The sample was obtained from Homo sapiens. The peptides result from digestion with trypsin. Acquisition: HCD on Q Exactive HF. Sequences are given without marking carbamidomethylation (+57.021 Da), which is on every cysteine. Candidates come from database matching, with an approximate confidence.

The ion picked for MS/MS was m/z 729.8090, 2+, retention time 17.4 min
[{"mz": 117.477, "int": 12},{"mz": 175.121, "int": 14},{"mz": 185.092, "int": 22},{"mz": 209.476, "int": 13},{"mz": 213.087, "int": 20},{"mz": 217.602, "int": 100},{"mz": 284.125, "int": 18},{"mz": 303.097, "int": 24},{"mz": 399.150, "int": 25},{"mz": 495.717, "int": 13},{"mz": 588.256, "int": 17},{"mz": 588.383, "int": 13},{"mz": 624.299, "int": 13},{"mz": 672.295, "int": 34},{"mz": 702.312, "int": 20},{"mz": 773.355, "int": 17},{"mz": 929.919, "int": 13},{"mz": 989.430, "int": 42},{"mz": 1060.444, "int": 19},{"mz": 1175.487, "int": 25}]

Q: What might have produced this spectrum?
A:
* DPADASEAHESSSR (confidence 99%)

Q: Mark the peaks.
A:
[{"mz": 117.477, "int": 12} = ?,{"mz": 175.121, "int": 14} = y1,{"mz": 185.092, "int": 22} = a2,{"mz": 209.476, "int": 13} = ?,{"mz": 213.087, "int": 20} = b2,{"mz": 217.602, "int": 100} = ?,{"mz": 284.125, "int": 18} = b3,{"mz": 303.097, "int": 24} = ?,{"mz": 399.150, "int": 25} = b4,{"mz": 495.717, "int": 13} = ?,{"mz": 588.256, "int": 17} = y11^2,{"mz": 588.383, "int": 13} = ?,{"mz": 624.299, "int": 13} = ?,{"mz": 672.295, "int": 34} = y13^2,{"mz": 702.312, "int": 20} = y6,{"mz": 773.355, "int": 17} = y7,{"mz": 929.919, "int": 13} = ?,{"mz": 989.430, "int": 42} = y9,{"mz": 1060.444, "int": 19} = y10,{"mz": 1175.487, "int": 25} = y11]

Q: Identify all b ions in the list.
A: b2, b3 and b4.

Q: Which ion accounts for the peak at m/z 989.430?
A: Identity of m/z 989.430: y9 - the last 9 residues (SEAHESSSR), charge 1+.

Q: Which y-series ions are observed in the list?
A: y1, y6, y7, y9, y10, y11 and y13.